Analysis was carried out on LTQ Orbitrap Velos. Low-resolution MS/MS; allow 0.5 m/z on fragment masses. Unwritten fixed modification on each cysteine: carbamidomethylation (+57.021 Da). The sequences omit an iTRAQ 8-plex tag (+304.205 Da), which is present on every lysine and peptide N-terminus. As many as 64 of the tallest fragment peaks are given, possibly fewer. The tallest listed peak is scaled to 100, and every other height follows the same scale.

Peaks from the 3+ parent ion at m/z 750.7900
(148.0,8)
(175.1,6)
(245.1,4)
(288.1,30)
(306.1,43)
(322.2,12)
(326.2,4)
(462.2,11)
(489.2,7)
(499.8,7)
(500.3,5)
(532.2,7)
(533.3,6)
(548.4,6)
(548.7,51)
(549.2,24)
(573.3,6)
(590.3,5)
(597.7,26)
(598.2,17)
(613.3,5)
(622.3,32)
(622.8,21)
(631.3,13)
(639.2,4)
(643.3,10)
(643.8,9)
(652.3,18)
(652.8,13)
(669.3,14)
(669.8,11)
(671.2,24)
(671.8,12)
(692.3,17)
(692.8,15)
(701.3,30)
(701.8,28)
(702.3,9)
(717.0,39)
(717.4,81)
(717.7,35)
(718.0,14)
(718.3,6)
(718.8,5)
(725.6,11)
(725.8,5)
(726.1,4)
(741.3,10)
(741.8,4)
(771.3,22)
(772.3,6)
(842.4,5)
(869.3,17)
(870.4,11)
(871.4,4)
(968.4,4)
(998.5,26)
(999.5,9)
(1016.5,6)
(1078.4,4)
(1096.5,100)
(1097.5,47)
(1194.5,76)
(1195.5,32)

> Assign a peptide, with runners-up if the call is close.
M[+15.9949]KLVGVIDKYR - 85%; else another sequence or form - 15%

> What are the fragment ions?
175.1 is y1 | 548.7 is b4^2+ | 549.2 is y6^2+ | 692.8 is b10^3+ | 741.3 is b8^2+ | 998.5 is y5 | 999.5 is y5 isotope | 1078.4 is b4-18 | 1096.5 is b4

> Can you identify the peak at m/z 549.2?
m/z 549.2 is labelled y6^2+, which refers to the last 6 residues (VIDKYR), charge 2+.

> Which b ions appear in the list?
b4, b8 and b10.

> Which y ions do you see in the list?
y1, y5 and y6.